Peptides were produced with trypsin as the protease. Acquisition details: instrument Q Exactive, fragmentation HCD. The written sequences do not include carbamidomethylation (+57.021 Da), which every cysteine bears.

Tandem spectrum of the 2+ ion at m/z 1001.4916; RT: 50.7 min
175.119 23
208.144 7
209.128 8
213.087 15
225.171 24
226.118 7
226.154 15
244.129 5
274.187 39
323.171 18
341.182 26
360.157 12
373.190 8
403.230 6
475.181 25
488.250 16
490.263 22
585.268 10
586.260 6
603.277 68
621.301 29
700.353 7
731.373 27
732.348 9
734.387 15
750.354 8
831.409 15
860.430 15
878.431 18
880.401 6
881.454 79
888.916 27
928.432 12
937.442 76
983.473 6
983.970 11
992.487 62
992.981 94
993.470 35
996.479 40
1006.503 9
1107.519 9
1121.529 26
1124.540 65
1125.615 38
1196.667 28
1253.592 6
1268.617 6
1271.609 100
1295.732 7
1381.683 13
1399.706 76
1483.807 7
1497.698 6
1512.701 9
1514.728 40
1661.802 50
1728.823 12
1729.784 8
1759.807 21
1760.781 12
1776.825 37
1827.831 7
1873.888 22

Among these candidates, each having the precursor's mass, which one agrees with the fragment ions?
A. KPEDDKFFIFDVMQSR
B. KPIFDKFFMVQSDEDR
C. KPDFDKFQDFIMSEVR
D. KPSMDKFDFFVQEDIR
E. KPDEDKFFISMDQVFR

Candidate C. Compare the matched b and y ions: 8 for A, 7 for B, 29 for C, 8 for D and 11 for E.

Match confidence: almost certain, 99%
Peak annotations:
- y1, 175.12
- b2-H2O, 208.14
- b2-NH3, 209.13
- PD internal, 213.09
- b2, 226.15
- DK internal, 244.13
- y2, 274.19
- b3-H2O, 323.17
- b3, 341.18
- PDF internal, 360.16
- y3, 403.23
- PDFD internal, 475.18
- b4, 488.25
- y4, 490.26
- b5-H2O, 585.27
- b5, 603.28
- y5, 621.30
- y11 2+, 700.35
- b6, 731.37
- y6, 734.39
- y13 2+, 831.41
- b7-H2O, 860.43
- b7, 878.43
- y14-NH3 2+, 880.40
- y7, 881.45
- y14 2+, 888.92
- y15-H2O 2+, 928.43
- y15 2+, 937.44
- precursor-H2O 2+, 992.49
- precursor-NH3 2+, 992.98
- y8, 996.48
- b8, 1006.50
- y9-NH3, 1107.52
- b9, 1121.53
- y9, 1124.54
- y10-H2O, 1253.59
- y10, 1271.61
- b11, 1381.68
- y11, 1399.71
- y12-NH3, 1497.70
- b12, 1512.70
- y12, 1514.73
- y13, 1661.80
- y14-NH3, 1759.81
- y14, 1776.83
- y15, 1873.89